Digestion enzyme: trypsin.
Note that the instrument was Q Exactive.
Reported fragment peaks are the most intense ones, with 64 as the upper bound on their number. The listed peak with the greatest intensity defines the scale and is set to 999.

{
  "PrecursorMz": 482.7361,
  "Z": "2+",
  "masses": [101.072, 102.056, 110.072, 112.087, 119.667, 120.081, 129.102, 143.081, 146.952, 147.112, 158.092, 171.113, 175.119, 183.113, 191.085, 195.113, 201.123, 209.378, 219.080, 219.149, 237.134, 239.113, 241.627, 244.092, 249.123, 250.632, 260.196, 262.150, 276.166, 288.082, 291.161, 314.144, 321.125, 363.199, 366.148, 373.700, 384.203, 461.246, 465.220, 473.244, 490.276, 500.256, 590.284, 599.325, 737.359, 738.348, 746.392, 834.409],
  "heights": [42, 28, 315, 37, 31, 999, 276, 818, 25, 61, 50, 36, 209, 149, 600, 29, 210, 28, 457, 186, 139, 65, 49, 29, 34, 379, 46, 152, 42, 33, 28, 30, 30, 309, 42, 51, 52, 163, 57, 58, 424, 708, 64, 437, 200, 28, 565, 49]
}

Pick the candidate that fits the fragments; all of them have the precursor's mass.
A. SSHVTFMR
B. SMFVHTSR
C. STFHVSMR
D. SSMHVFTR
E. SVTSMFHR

The peptide is SMFVHTSR (B). Matched b and y ions per candidate: 1 for A, 11 for B, 1 for C, 2 for D and 2 for E.

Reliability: near certain, 99%
Matched peaks: 175.12 [y1], 262.15 [y2], 363.20 [y3], 500.26 [y4], 250.63 [y4++], 599.33 [y5], 746.39 [y6], 373.70 [y6++], 219.08 [b2], 366.15 [b3], 465.22 [b4], 158.09 [y1-NH3], 241.63 [y4-H2O++], 291.16 [y5-H2O++], 191.09 [a2], 237.13 [internal VH], 239.11 [internal HT], 384.20 [internal FVH], 110.07 [Imm-H], 112.09 [Imm-R-NH3], 120.08 [Imm-F]